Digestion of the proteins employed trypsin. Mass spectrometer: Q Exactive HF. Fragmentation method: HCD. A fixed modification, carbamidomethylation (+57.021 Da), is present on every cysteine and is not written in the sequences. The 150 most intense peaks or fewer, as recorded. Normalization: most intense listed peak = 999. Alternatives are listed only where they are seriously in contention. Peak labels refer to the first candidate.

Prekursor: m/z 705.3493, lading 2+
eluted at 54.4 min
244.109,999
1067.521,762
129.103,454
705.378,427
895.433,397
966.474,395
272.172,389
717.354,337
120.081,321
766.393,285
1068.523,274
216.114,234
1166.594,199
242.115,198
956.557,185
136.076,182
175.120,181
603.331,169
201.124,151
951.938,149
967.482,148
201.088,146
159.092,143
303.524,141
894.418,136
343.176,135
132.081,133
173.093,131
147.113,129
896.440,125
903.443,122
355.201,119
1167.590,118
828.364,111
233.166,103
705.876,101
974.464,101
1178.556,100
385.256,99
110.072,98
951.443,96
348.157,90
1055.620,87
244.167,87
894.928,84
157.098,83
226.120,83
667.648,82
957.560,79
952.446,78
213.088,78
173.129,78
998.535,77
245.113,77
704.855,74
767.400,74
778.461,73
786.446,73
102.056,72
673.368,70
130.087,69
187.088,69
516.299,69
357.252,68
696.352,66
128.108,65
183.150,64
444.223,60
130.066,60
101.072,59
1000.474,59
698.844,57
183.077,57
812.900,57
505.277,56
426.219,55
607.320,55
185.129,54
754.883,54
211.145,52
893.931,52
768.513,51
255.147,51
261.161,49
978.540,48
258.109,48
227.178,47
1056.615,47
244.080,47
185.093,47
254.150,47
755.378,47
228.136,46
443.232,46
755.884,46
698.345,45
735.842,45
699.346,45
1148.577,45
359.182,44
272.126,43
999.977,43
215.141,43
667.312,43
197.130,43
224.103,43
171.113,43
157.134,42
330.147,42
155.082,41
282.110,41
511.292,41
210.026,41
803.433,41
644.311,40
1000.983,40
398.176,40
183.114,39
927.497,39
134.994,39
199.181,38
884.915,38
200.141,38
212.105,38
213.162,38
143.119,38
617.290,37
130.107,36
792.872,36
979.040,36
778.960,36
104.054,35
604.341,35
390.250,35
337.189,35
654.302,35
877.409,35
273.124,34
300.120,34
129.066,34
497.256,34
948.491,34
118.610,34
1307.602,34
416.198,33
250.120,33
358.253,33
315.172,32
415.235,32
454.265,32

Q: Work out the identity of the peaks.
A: 175.120 y1 +R | 272.172 y2 +P | 385.256 y3 +L | 603.331 y5 +AM[+15.9949] | 766.393 y6 +Y | 895.433 y7 +E | 966.474 y8 +A | 1067.521 y9 +T | 1166.594 y10 +V | 244.109 b2 +GW | 343.176 b3 +V | 444.223 b4 +T | 644.311 b6 +AE | 255.147 y2-NH3 | 1148.577 y10-H2O | 426.219 b4-H2O | 497.256 b5-H2O | 216.114 a2 | 696.352 precursor-H2O^2 | 155.082 int(TA-H2O) | 173.093 int(TA) | 173.129 int(VT-CO) | 183.077 int(AE-H2O) | 183.114 int(VT-H2O) | 183.150 int(LP-CO) | 201.088 int(AE) | 201.124 int(VT) | 211.145 int(LP) | 102.056 Imm-E | 104.054 Imm-M | 136.076 Imm-Y | 159.092 Imm-W | 245.113 b2 isotope | 767.400 y6 isotope | 896.440 y7 isotope | 967.482 y8 isotope | 1068.523 y9 isotope | 1167.590 y10 isotope

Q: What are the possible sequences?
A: GWVTAEYAM[+15.9949]LPR
Match confidence: high

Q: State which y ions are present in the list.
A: y1, y2, y3, y5, y6, y7, y8, y9 and y10.

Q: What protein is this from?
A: Ribonuclease PH (rph, A0A3D9KNG5, Cohnella phaseoli), residues 57 to 68; the same sequence is also encoded elsewhere (other genes: 1).